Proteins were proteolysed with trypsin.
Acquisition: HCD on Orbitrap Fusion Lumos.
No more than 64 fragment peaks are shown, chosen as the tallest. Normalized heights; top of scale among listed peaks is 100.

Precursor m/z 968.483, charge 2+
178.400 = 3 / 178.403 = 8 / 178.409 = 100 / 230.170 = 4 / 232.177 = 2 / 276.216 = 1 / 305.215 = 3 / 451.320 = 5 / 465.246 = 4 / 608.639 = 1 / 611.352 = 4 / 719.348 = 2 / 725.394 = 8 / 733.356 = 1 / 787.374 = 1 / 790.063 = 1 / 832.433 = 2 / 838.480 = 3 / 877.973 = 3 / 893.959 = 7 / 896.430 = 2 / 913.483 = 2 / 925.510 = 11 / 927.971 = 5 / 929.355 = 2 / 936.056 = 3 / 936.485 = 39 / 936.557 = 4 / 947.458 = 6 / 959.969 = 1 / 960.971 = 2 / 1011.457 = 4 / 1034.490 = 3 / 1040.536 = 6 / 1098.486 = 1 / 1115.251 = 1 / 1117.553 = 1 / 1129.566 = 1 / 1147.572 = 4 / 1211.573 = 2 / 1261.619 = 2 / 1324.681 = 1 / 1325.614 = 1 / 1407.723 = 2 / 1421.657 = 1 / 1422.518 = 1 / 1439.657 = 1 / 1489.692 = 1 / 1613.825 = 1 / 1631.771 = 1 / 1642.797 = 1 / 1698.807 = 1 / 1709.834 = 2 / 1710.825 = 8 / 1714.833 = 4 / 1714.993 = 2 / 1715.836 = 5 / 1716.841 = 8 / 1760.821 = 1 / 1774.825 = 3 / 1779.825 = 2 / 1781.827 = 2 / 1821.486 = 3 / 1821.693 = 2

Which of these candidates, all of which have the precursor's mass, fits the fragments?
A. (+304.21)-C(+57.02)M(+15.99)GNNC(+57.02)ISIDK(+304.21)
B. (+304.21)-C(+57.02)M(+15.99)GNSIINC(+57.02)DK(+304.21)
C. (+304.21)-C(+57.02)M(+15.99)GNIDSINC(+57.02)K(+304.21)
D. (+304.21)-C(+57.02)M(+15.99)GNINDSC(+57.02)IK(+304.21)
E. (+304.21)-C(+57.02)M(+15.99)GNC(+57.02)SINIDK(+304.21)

Option C. Matched b and y ions: 3 for A, 3 for B, 13 for C, 5 for D and 3 for E.

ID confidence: very high
Matched peaks: whole tag at 305.215 | y1 at 451.320 | b1 at 465.246 | y2 at 611.352 | b4-CH4SO at 719.348 | y3 at 725.394 | b5-CH4SO at 832.433 | y4 at 838.480 | b5 at 896.430 | y5 at 925.510 | parent-CH4SO++ at 936.485 | b6-CH4SO at 947.458 | parent-NH3++ at 959.969 | b6 at 1011.457 | b7-CH4SO at 1034.490 | y6 at 1040.536 | b7 at 1098.486 | b8-CH4SO at 1147.572 | b8 at 1211.573 | b9-CH4SO at 1261.619 | y9 at 1324.681 | b9 at 1325.614 | y10-CH4SO at 1407.723 | b10-CH4SO at 1421.657